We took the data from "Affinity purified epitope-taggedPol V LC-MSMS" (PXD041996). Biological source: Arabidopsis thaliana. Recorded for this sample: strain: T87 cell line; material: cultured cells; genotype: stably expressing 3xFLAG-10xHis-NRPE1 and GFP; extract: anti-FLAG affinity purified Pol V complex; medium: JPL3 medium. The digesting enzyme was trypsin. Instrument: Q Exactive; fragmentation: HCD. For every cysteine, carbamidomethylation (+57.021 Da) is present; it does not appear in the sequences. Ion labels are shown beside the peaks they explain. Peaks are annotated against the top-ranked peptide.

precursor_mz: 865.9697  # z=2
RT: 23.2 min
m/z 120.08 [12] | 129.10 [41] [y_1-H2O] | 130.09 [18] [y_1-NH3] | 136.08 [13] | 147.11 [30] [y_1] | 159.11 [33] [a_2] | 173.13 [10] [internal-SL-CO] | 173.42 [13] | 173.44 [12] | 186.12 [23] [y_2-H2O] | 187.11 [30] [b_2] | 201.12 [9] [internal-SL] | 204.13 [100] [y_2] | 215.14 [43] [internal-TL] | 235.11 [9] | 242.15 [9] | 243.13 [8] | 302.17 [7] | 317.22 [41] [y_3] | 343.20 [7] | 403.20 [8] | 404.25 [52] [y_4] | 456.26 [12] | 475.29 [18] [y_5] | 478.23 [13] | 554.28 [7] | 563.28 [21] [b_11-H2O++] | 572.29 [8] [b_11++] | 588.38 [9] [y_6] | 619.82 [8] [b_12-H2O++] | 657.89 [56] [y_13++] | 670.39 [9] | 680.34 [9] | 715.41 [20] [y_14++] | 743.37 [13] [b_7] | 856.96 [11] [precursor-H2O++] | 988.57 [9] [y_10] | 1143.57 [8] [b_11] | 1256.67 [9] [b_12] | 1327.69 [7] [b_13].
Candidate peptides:
- SVDDGIRPTTTLASLGK (99%)
Elemental formula: C73H127N21O27 | Theoretical neutral mass: 1729.9210 Da | Precursor mass error: +2.2 ppm | Share of listed intensity explained: 81% | Bonds covered: 10 of 16 | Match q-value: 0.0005 | Protein match: 3-ketoacyl-CoA thiolase 2, peroxisomal (PED1, Q56WD9) | Residues: 259-275 | Species: Arabidopsis thaliana